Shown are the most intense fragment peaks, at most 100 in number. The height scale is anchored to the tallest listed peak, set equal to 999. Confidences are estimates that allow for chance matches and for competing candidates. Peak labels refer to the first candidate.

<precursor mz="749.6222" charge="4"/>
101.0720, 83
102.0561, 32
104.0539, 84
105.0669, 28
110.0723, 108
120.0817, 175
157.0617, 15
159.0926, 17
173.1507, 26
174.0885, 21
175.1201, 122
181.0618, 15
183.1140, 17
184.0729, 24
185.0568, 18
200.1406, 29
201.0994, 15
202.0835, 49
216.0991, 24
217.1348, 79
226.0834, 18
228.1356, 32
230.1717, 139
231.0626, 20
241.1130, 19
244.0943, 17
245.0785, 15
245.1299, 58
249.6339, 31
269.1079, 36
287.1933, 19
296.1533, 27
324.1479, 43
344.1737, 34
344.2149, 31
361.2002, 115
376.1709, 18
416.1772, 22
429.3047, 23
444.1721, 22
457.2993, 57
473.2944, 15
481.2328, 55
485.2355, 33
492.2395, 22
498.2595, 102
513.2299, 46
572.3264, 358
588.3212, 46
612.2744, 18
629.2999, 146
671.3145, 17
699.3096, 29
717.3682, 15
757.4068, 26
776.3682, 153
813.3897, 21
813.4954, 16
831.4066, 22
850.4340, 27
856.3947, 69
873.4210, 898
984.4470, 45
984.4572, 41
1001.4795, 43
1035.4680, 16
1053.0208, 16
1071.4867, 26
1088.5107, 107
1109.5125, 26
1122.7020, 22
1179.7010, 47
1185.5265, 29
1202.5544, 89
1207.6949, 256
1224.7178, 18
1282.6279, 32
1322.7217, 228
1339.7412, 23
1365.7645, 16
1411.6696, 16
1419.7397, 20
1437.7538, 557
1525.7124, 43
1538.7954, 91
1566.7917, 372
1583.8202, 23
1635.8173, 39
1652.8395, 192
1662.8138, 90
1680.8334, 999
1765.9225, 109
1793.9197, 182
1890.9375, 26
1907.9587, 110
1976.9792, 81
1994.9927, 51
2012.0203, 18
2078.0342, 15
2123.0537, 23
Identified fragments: y1 175.12 | y2 361.20 | y3 498.26 | y3²⁺ 249.63 | y4 629.30 | y5 776.37 | y6 873.42 | y7 1001.48 | y8 1088.51 | y9 1202.55 | b1 287.19 | b2 344.21 | b3 457.30 | b4 572.33 | b6 850.43 | b7 1207.69 | b8 1322.72 | b9 1437.75 | b10 1566.79 | b11 1680.83 | b12 1793.92 | b13 1907.96 | b14 1994.99 | b15 2123.05 | y2-NH3 344.17 | y3-NH3 481.23 | y4-NH3 612.27 | y6-NH3 856.39 | y7-NH3 984.45 | y8-NH3 1071.49 | y9-NH3 1185.53 | y11-H2O 1411.67 | b9-H2O 1419.74 | b11-H2O 1662.81 | b13-NH3 1890.94 | b14-H2O 1976.98 | b15-H2O²⁺ 1053.02 | a3 429.30 | a7 1179.70 | a10 1538.80 | a11 1652.84 | a12 1765.92 | internal NS-CO 174.09 | internal NS-H2O 184.07 | internal NI-CO 200.14 | internal NS 202.08 | internal SQ 216.10 | internal PF-CO 217.13 | internal EN-H2O 226.08 | internal NI 228.14 | internal DD 231.06 | internal MH-CO 241.11 | internal EN 244.09 | internal DE 245.08 | internal PF 245.13 | internal MH 269.11 | internal HW-CO 296.15 | internal HW 324.15 | internal PFM 376.17 | internal FMH 416.18 | internal K(+229.16)D 473.29 | internal PFMH 513.23 | internal K(+229.16)DD 588.32 | internal PFMHW 699.31 | internal K(+229.16)DDE 717.37 | Q immonium 101.07 | E immonium 102.06 | M immonium 104.05 | H immonium 110.07 | F immonium 120.08 | W immonium 159.09 | whole tag 230.17
Call: (+229.16)-GGLDFMK(+229.16)DDENINSQPFMHWR - firm
Modified residues: a TMT 6/10/11-plex tag on the N-terminus and a TMT 6/10/11-plex tag on K7 | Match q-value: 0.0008 | Order not fixed by the main ion series: F5-M6

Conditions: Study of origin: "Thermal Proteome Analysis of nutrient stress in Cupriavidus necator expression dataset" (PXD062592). Sampled organism(s): Cupriavidus necator H16. Conditions of this sample: strain: H16; material: cells. Digested with trypsin. For these measurements the instrument was Q Exactive. Note that fragments of known charge are reported as if singly charged.